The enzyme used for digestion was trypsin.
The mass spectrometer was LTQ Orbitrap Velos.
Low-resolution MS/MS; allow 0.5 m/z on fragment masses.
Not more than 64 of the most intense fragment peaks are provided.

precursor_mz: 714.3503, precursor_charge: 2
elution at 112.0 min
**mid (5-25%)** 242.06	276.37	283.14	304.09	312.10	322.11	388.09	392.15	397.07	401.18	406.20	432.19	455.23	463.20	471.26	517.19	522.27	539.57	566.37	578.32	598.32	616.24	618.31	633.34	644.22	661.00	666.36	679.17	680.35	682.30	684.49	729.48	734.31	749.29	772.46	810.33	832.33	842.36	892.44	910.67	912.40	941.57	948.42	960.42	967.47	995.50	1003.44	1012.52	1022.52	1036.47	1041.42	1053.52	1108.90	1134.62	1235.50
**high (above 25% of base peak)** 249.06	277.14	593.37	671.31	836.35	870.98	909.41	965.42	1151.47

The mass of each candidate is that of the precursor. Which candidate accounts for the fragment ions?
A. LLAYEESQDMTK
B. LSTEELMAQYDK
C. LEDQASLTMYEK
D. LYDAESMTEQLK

(D)
For the b and y ions, the match counts are 1 for A, 1 for B, 6 for C and 13 for D.

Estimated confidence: highly likely, 90%
Peak labels: y7 = 836.35 | y10 = 1151.47 | y8 = 965.42 | a2 = 249.06 | b2 = 277.14 | y4 = 517.19 | y5 = 618.31 | y9 = 1036.47 | b6 = 679.17 | b3 = 392.15 | y6 = 749.29 | y8-NH3 = 948.42 | b4 = 463.20 | b7 = 810.33 | y3 = 388.09